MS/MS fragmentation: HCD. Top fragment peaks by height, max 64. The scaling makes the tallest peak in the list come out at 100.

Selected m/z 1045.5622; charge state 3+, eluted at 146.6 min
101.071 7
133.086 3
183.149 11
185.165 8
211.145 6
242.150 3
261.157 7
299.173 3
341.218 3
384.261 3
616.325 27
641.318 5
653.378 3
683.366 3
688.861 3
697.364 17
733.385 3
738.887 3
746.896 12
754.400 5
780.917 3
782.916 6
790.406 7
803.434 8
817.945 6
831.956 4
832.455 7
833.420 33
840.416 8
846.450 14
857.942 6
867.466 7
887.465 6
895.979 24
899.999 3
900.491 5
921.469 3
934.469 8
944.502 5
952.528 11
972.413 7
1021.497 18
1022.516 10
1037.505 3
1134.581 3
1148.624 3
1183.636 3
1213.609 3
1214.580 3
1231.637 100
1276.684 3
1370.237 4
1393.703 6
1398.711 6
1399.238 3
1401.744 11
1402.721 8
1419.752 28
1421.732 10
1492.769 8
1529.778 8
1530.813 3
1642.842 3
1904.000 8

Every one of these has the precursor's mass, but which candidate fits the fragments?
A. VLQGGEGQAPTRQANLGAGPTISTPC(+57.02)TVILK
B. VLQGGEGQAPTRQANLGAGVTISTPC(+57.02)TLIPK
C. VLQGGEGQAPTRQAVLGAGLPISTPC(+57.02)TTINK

C
Matched b and y ions: 6 for A, 6 for B and 23 for C.

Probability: 0.99
Marked peaks: 261.157: y2; 833.420: y7; 934.469: y8; 1021.497: y9; 1134.581: y10; 1231.637: y11; 616.325: y11(2+); 1401.744: y13; 1529.778: y15; 1183.636: y23(2+); 341.218: b3; 641.318: b7; 840.416: b9; 1393.703: b14; 697.364: b14(2+); 1492.769: b15; 746.896: b15(2+); 803.434: b16(2+); 831.956: b17(2+); 867.466: b18(2+); 895.979: b19(2+); 1904.000: b20; 952.528: b20(2+); 1213.609: y11-18; 688.861: b14-17(2+); 887.465: b19-17(2+); 185.165: a2; 183.149: int. LP-28; 211.145: int. LP; 242.150: int. LQ; 299.173: int. LQG; 101.071: imm(Q); 832.455: b17(2+) iso1